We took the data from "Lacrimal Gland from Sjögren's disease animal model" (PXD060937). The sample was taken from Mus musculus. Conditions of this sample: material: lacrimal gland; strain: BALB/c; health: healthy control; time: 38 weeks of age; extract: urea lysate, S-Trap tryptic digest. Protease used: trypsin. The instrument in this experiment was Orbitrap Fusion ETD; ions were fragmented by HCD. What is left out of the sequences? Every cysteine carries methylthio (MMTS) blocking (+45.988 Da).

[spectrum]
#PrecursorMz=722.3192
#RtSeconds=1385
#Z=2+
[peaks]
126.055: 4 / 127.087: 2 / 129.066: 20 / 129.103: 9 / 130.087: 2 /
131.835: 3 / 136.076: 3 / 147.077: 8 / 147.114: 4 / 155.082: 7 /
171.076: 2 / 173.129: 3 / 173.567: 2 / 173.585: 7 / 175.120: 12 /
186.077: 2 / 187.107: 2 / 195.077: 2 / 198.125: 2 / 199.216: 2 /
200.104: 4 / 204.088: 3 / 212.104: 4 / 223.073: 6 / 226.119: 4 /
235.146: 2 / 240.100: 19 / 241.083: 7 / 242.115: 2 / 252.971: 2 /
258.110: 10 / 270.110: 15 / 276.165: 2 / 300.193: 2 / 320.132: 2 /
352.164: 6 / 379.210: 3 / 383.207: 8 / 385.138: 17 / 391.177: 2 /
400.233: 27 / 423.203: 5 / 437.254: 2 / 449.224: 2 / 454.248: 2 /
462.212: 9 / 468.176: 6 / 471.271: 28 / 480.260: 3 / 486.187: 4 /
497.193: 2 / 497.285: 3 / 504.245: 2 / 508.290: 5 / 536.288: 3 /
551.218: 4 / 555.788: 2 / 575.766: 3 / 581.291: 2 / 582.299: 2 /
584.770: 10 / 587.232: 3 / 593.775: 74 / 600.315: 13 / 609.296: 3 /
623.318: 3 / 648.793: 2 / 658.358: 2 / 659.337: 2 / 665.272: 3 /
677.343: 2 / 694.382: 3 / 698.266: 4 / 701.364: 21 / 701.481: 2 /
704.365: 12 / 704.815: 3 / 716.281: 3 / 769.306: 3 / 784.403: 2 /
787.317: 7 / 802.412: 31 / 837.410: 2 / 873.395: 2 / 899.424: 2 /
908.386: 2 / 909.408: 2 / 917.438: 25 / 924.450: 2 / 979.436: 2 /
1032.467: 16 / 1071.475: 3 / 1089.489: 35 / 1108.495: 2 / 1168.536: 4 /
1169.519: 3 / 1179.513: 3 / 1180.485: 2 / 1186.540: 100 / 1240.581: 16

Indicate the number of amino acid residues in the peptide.
13 residues.

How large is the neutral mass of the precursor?
1442.624 Da, the result of (m/z minus 1.00728) times 2.

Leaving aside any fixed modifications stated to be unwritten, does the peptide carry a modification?
No modification to report.

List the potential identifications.
1. EQPGDDTTEAPQR (0.99)

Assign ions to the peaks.
internal-PG-CO at 127.087, internal-PG at 155.082, y1 at 175.120, internal-QP-CO at 198.125, internal-QP at 226.119, b2-H2O at 240.100, b2-NH3 at 241.083, b2 at 258.110, internal-PGD at 270.110, y3-NH3 at 383.207, internal-PGDD at 385.138, y3 at 400.233, y4-NH3 at 454.248, y4 at 471.271, internal-PGDDT at 486.187, y5-H2O at 582.299, y11-H2O²⁺ at 584.770, internal-PGDDTT at 587.232, y11²⁺ at 593.775, y5 at 600.315, y12-H2O²⁺ at 648.793, y6 at 701.364, y7-H2O at 784.403, y7 at 802.412, y8-H2O at 899.424, y8 at 917.438, y9 at 1032.467, y10-H2O at 1071.475, y10 at 1089.489, y11-H2O at 1168.536, y11-NH3 at 1169.519, y11 at 1186.540

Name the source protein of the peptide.
Protein OS-9 (Os9, Q8K2C7), residues 384 to 396.